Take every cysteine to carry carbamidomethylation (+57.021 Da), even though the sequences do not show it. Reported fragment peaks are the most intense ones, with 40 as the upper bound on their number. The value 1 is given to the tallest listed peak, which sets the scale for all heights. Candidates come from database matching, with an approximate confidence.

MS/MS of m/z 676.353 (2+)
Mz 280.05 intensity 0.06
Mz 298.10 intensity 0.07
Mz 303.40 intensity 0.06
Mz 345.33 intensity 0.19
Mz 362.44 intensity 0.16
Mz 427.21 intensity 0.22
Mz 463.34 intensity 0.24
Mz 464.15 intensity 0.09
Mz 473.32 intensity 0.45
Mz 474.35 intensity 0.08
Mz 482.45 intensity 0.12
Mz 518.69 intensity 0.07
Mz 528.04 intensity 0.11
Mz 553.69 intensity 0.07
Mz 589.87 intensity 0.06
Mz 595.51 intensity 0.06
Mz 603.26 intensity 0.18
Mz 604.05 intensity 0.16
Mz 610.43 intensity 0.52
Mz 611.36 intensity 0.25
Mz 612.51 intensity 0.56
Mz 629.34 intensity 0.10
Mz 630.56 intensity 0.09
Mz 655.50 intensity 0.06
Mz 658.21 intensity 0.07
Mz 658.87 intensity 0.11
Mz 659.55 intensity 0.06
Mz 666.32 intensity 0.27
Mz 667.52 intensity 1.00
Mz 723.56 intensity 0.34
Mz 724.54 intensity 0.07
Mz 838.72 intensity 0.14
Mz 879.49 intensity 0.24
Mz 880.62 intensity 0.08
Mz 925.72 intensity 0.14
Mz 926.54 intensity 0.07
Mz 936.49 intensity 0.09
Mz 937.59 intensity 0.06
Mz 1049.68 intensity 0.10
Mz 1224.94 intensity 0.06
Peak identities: 303.40 is y2 +RK | 473.32 is y4 +GL | 610.43 is y5 +H | 723.56 is y6 +I | 362.44 is y6++ | 838.72 is y7 +D | 925.72 is y8 +S | 463.34 is y8++ | 528.04 is y9++ +E | 298.10 is b3 +(-nh3)-QSV | 427.21 is b4 +E | 629.34 is b6 +SD | 879.49 is b8 +IH | 936.49 is b9 +G | 1049.68 is b10 +L | 667.52 is p-H2O++ | 474.35 is y4 M+1 | 880.62 is b8 M+1 | 926.54 is y8 M+1 | 937.59 is b9 M+1
Assignment: (-nh3)-QSVESDIHGLRK
Certainty: near certain, 99%
Modifications: ammonia loss on the N-terminus; Monoisotopic mass: 1350.6892 Da; Share of listed intensity explained: 62%; From protein: Keratin, type I cytoskeletal 18 (Krt18, P05784); Residues: 169-180; Taxon: Mus musculus

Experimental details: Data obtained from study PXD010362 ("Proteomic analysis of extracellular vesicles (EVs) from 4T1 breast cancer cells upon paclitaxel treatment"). Taxon: Mus musculus. Instrument for these spectra: LTQ Orbitrap Elite. MS2 resolution: low (0.5 m/z tolerance).